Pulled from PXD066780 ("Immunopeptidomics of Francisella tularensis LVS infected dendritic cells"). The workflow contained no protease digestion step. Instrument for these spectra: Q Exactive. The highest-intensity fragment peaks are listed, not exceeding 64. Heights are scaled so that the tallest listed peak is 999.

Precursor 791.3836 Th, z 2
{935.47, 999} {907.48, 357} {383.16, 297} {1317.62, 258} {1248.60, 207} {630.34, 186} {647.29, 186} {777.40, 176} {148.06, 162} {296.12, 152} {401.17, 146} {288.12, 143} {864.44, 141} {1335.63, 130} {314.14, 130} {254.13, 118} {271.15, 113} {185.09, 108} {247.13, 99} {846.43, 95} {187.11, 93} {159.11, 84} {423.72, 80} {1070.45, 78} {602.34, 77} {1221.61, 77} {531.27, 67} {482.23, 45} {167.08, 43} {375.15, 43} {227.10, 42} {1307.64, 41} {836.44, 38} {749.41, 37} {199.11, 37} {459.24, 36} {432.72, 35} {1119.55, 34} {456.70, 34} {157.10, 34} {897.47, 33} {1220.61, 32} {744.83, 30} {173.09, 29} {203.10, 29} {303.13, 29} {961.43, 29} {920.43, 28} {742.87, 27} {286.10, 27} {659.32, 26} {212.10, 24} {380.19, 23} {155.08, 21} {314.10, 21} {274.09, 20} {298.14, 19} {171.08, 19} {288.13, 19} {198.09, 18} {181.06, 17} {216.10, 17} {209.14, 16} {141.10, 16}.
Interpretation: NRPYVFSAPSESVE
Confidence: very high, 99%
Modifications: none
Calculated monoisotopic mass: 1580.7471 Da
Precursor mass error: +3.5 ppm
Backbone bonds with an ion: 10 of 13
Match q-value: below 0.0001
Source protein: Paired-Ig-like receptor A2 (Pira2, F8VQ94)
Position in protein: 203-216
Precursor neutral mass: 1580.753 Da
Order taken from the database: N1-R2, P3-Y4, P9-S10
Peaks accounted for: y1 148.06, int(PS-CO) 157.10, int(SV-CO) 159.11, int(PS-H2O) 167.08, int(PS) 185.09, int(SV) 187.11, y2 247.13, b2-NH3 254.13, b2 271.15, int(PSE-H2O) 296.12, int(PSE) 314.14, int(PSES) 401.17, b7-H2O^2 423.72, b7^2 432.72, b8-H2O^2 459.24, b4 531.27, a5 602.34, b5 630.34, y6 647.29, b12-H2O^2 659.32, a6 749.41, b6 777.40, a7 836.44, b7-H2O 846.43, b7 864.44, a8 907.48, b8 935.47, b10 1119.55, a11 1220.61, b11 1248.60, a12 1307.64, b12-H2O 1317.62, b12 1335.63